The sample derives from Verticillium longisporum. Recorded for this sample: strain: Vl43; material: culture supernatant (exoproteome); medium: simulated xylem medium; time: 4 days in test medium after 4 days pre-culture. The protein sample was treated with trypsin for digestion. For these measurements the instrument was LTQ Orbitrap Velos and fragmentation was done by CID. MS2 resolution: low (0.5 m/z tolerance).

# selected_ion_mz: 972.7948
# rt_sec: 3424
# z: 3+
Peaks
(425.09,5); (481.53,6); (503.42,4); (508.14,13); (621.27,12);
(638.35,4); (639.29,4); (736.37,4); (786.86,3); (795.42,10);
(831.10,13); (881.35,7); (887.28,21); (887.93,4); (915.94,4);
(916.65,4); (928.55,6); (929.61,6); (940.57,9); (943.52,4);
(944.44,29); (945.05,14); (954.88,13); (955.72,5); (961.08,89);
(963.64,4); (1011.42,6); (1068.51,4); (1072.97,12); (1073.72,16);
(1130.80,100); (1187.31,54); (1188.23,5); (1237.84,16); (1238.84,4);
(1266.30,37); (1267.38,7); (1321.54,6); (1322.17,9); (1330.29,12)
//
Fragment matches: 481.53 (y8++), 638.35 (y11++), 795.42 (y13++), 831.10 (y14++), 915.94 (y16++), 1072.97 (y19++), 1130.80 (y20++), 1187.31 (y21++), 1237.84 (y22++), 1266.30 (y23++), 1330.29 (y24++), 425.09 (b4-H2O), 940.57 (b8-H2O), 1011.42 (b9-H2O), 1068.51 (b10-H2O), 887.28 (y24+++ or y15++), 944.44 (y17++ or y8-NH3)
Shortlist:
1) EQQGTIDWAGGLAQWDQAPFAAHYQK (prob. 99%)
Modified residues: none
Formula: C132H186N36O40
Error: -0.0 ppm
Order taken from the database: E1-Q2, W8-G10, G11-L12, Q14-W15, D16-A18, P19-K26